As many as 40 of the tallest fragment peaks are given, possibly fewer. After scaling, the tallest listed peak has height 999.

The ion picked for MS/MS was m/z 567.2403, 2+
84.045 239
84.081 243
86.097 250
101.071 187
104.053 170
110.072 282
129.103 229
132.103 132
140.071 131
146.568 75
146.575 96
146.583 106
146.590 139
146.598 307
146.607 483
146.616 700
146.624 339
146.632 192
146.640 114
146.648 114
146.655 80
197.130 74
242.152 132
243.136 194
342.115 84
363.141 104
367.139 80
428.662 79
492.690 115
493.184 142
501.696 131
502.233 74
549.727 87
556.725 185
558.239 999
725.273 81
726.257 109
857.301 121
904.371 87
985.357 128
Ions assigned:
558.239 precursor-H2O++
110.072 H immonium
86.097 L/I immonium
84.045 Q-NH3 immonium
243.136 y2-NH3
101.071 a1
104.053 M immonium
493.184 b8-NH3++
132.103 y1
242.152 y2-H2O
501.696 b8++
985.357 b8-NH3
857.301 b7-NH3
492.690 b8-H2O++
726.257 b6-NH3
363.141 b6-H2O++
904.371 y7
725.273 b6-H2O
428.662 b7-H2O++
Sequence: QTM[Oxidation]DNHMQL - 90%
Elemental formula: C44H72N14O17S2; Error: +1.7 ppm; Organism: Homo sapiens; Neutral mass: 1132.466 Da

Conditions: The sample is from Homo sapiens. The study characterises the HLA class I immunopeptidome of an Ewing sarcoma cell line expressing HLA-A*02:01 to find presented epitopes of the tumour-associated antigen LOXHD1. Cells were analysed before and after interferon gamma exposure, and the eluted peptides were fractionated into pools before LC-MS. The peptides were not produced by a protease digestion step. MS2 spectra: HCD, acquired on Orbitrap Fusion.